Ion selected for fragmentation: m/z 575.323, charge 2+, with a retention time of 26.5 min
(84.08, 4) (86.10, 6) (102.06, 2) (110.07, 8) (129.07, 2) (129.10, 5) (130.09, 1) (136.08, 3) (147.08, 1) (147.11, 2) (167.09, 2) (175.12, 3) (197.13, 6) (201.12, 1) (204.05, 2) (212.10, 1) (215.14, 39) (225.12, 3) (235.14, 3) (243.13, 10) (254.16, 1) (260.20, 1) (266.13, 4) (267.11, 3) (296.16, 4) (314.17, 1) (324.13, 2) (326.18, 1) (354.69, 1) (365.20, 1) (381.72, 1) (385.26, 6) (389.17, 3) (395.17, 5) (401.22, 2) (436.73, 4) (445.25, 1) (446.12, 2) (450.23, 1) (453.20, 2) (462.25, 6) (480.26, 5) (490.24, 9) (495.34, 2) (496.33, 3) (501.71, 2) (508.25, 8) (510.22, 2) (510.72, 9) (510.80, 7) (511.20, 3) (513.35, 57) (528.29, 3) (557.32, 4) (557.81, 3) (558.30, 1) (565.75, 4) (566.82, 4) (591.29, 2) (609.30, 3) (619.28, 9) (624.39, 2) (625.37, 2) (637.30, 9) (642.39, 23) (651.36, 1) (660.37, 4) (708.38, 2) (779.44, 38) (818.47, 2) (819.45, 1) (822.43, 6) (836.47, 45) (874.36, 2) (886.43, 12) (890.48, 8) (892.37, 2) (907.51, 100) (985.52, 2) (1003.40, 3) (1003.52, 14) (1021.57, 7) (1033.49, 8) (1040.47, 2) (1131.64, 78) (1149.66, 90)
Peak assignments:
ion	m/z
y1	147.11
y2	260.20
y4	513.35
y5	642.39
y6	779.44
y7	836.47
y8	907.51
y9 2+	510.80
b2	243.13
b3	314.17
b5	508.25
b6	637.30
b9	1003.52
y1-H2O	129.10
y1-NH3	130.09
y4-H2O	495.34
y4-NH3	496.33
y5-H2O	624.39
y5-NH3	625.37
y6-NH3 2+	381.72
y7-H2O	818.47
y7-NH3	819.45
y8-NH3	890.48
y8-H2O 2+	445.25
b2-H2O	225.12
b3-H2O	296.16
b5-H2O	490.24
b6-H2O	619.28
b8-H2O 2+	436.73
b9-H2O	985.52
a1	102.06
a2	215.14
a6	609.30
internal AG	129.07
internal PR	254.16
internal AGH	266.13
internal HE	267.11
internal GHE	324.13
internal AGHE	395.17
K-NH3 immonium	84.08
L/I immonium	86.10
H immonium	110.07
Assignment: EIAGHEPRIK
Confidence in the match: confident, 99%
Alternative assignments: -
PTMs: none; Explained intensity: 60%; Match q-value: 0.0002; Source protein: Spectrin alpha chain, non-erythrocytic 1 (SPTAN1, Q13813); Residues: 832-841; Observed mass: 1148.631 Da

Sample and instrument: The sample material stems from Homo sapiens. Recorded for this sample: extract: MHC class I immunoprecipitated peptides. The workflow contained no protease digestion step. Note that the instrument was orbitrap.